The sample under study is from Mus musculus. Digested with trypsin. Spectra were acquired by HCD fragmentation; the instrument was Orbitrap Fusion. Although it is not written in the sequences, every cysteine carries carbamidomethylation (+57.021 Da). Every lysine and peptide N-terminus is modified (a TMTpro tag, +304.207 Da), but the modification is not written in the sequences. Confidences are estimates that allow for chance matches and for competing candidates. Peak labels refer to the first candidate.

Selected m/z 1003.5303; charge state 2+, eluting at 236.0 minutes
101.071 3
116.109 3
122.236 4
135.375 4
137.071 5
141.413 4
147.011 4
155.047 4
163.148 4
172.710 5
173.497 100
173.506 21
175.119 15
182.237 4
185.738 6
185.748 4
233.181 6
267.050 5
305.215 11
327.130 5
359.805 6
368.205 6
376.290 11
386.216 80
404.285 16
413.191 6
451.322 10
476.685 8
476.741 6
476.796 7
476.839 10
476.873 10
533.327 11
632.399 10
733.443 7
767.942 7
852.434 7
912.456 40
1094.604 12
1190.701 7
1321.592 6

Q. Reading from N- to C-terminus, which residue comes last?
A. That is arginine (R).

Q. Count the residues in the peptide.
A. Peptide length = 15 residues.

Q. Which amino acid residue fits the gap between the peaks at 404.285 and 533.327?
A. Observed 129.042, residue mass 129.043, matched to glutamate (E).

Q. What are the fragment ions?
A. 175.119 = y1 | 305.215 = whole tag | 327.130 = DPN internal | 368.205 = y3-H2O | 376.290 = a1 | 386.216 = y3 | 404.285 = b1 | 533.327 = b2 | 632.399 = b3 | 733.443 = b4 | 912.456 = y8 | 1094.604 = b7

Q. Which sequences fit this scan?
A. VEVTVFDPNSLDPNR (confidence 0.99)